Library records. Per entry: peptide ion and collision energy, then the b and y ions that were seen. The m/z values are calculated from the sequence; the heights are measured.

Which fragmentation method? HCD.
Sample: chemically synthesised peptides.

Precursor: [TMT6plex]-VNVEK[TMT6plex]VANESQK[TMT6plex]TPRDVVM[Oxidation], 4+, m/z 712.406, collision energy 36
- pico 166.0532 intens. 29 <y1>
- pico 265.1216 intens. 14 <y2>
- pico 329.2386 intens. 21 <b1>
- pico 443.2816 intens. 14 <b2>
- pico 514.8289 intens. 36 <b5^2>
- pico 542.3500 intens. 7 <b3>
- pico 564.3631 intens. 29 <b6^2>
- pico 599.8817 intens. 21 <b7^2>
- pico 656.9031 intens. 21 <b8^2>
- pico 671.3926 intens. 100 <b4>
- pico 672.0682 intens. 29 <b12^3>
- pico 703.3871 intens. 14 <y10^2>
- pico 705.7507 intens. 43 <b13^3>
- pico 721.4244 intens. 36 <b9^2>
- pico 732.3709 intens. 7 <y6>
- pico 764.9404 intens. 7 <b10^2>
- pico 828.4777 intens. 21 <b16^3>
- pico 828.9697 intens. 7 <b11^2>
- pico 840.1282 intens. 14 <y18^3>
- pico 861.5005 intens. 14 <b17^3>

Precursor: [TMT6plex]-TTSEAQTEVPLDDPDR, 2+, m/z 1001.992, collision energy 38
- pico 175.1190 intens. 52 <y1>
- pico 290.1459 intens. 3 <y2>
- pico 331.2179 intens. 10 <b1>
- pico 387.1987 intens. 100 <y3>
- pico 432.2656 intens. 6 <b2>
- pico 502.2256 intens. 10 <y4>
- pico 519.2976 intens. 7 <b3>
- pico 648.3402 intens. 20 <b4>
- pico 719.3773 intens. 12 <b5>
- pico 827.3893 intens. 5 <y7>
- pico 847.4359 intens. 12 <b6>
- pico 926.4578 intens. 3 <y8>
- pico 948.4836 intens. 7 <b7>
- pico 1077.5261 intens. 12 <b8>
- pico 1156.5481 intens. 1 <y10>
- pico 1176.5946 intens. 3 <b9>
- pico 1355.6438 intens. 1 <y12>

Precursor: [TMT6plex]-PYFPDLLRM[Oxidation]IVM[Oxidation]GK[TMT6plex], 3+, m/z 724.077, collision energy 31
- pico 637.3547 intens. 25 <b3>
- pico 661.3985 intens. 75 <y9^2>
- pico 849.4344 intens. 100 <b5>
- pico 939.5205 intens. 25 <y6>

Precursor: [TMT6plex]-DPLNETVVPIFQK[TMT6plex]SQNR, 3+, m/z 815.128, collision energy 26
- pico 175.1190 intens. 5 <y1>
- pico 345.1971 intens. 100 <b1>
- pico 568.8223 intens. 5 <y7^2>
- pico 669.3769 intens. 5 <b4>
- pico 673.8907 intens. 79 <y9^2>
- pico 723.4249 intens. 21 <y10^2>
- pico 772.9592 intens. 16 <y11^2>
- pico 798.4195 intens. 26 <b5>
- pico 823.4830 intens. 16 <y12^2>
- pico 899.4672 intens. 11 <b6>
- pico 945.0258 intens. 11 <y14^2>
- pico 998.5356 intens. 21 <b7>
- pico 1050.0941 intens. 89 <y16^2>
- pico 1097.6040 intens. 32 <b8>
- pico 1135.1333 intens. 11 <b16^2>
- pico 1346.7742 intens. 32 <y9>